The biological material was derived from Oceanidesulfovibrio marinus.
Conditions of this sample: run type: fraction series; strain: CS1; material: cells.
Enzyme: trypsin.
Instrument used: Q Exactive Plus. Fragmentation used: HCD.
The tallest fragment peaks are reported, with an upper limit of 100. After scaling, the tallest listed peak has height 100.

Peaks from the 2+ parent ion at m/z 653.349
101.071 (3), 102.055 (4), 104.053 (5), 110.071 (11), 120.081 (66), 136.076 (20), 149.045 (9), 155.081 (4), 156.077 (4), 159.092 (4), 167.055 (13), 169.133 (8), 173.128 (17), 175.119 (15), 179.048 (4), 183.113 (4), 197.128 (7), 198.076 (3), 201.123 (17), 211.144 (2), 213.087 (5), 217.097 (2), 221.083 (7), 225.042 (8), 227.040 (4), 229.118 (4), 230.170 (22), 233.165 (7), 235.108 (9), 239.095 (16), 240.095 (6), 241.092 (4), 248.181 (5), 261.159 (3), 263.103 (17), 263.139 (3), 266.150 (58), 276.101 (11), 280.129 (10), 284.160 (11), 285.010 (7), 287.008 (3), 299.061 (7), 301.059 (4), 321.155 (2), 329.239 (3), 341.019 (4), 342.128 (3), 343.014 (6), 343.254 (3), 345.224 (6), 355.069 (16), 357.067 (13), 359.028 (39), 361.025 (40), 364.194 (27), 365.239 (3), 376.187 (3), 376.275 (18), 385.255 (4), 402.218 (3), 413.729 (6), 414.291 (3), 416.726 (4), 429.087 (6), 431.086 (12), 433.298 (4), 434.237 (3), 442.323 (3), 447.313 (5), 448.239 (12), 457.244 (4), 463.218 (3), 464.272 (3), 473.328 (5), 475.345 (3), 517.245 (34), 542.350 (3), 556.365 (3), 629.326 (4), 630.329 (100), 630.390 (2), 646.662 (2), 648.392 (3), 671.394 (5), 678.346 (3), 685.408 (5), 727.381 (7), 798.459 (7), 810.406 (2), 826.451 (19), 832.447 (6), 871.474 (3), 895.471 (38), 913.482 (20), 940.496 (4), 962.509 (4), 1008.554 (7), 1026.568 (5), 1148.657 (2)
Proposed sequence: [TMT6plex]-GDDLPVSLFN - almost certain
Modified residues: a TMT 6/10/11-plex tag on the N-terminus | Elemental formula: C56[13C]4H93N12[15N]O19 | Theoretical neutral mass: 1304.6815 Da | Intensity explained: 43% | Bond coverage: 7 of 9 | Neutral mass: 1304.683 Da | Specificity: one end was not made by the enzyme | Stretches of unproven order: G1-D2, F9-N10
Fragment ions: 120.081 imm(F); 230.170 intact tag; 263.103 y2-17; 266.150 int PVS-18; 280.129 y2; 284.160 int PVS; 376.187 y3-17; 402.218 b2; 463.218 y4-17; 517.245 b3; 630.329 b4; 727.381 b5; 798.459 a6; 826.451 b6; 895.471 b7-18; 913.482 b7; 1008.554 b8-18; 1026.568 b8